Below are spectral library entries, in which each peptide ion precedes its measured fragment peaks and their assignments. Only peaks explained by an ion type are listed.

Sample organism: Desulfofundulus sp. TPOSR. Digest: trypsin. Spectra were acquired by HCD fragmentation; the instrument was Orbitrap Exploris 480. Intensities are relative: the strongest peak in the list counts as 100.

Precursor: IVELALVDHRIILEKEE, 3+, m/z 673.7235
185.165=100 "a2"
904.005=72 "y15^2"
213.161=52 "b2"
782.942=33 "y13^2"
839.483=32 "y14^2"
342.204=31 "b3"
747.424=20 "y12^2"
583.832=19 "y9^2"
953.541=16 "y16^2"
895.001=16 "y15-18^2"
405.201=15 "y3"
830.477=14 "y14-18^2"
690.882=13 "y11^2"
1166.658=12 "y9"
229.119=11 "internal VE"
314.171=10 "internal ELA"
1281.686=10 "y10"
647.327=10 "y5"
641.347=9 "y10^2"
215.140=8 "internal EL-28"
534.243=8 "y4"
413.241=7 "internal VELA"
259.093=7 "y2-18"
243.135=7 "internal EL"
1380.758=7 "y11"
526.329=7 "b5"
201.124=6 "internal VE-28"
110.072=5 "Imm-H"
774.435=5 "y13-17^2"
185.130=5 "internal LA"
760.413=5 "y6"
773.935=4 "y13-18^2"
Probability correct: 99%

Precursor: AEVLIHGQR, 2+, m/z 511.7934
497.262=100 "y4"
175.120=80 "y1"
201.089=61 "b2"
300.158=58 "b3"
110.072=55 "Imm-H"
610.345=54 "y5"
723.427=50 "y6"
822.500=38 "y7"
411.754=36 "y7^2"
360.200=35 "y3"
112.088=25 "Imm-R-17"
249.136=19 "y4^2"
362.218=17 "y6^2"
173.094=15 "a2"
Probability correct: 99%